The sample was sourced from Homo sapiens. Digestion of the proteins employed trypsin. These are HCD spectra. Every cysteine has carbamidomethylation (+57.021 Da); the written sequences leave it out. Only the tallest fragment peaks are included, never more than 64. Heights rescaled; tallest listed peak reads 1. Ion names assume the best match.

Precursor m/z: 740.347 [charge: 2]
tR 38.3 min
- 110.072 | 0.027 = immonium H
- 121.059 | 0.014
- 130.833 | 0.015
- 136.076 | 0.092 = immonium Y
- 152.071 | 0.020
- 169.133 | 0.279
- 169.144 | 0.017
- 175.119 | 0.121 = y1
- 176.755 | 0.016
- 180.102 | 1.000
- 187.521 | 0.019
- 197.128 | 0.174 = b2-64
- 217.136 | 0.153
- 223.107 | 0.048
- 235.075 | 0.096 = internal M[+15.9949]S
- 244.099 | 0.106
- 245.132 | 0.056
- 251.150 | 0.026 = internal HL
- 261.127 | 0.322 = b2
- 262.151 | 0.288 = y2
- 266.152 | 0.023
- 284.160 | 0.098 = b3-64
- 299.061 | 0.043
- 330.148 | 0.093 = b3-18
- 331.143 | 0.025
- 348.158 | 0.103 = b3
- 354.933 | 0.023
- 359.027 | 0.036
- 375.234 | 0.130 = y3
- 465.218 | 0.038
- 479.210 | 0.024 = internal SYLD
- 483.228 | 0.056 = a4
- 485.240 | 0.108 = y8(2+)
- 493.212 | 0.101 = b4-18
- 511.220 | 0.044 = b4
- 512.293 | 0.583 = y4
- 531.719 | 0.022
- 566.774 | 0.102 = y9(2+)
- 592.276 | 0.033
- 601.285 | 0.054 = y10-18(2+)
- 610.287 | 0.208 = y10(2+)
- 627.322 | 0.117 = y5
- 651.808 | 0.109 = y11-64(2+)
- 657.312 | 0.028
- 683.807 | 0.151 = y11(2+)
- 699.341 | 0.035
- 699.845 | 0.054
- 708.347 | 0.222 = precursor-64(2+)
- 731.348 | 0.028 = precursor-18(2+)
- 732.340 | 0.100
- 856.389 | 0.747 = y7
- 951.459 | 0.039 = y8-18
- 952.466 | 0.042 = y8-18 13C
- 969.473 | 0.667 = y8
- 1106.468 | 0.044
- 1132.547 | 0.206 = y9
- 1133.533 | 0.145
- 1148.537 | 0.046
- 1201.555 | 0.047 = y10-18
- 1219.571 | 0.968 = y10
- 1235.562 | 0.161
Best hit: LM[+15.9949]SYLDNDHLSR
Confidence in the match: confident, 99%
Formula: C62H98N18O22S; Calculated mass: 1478.6824 Da; From protein: Kelch-like protein 15 (KLHL15, Q96M94); Taxon: Homo sapiens; Neutral mass: 1478.679 Da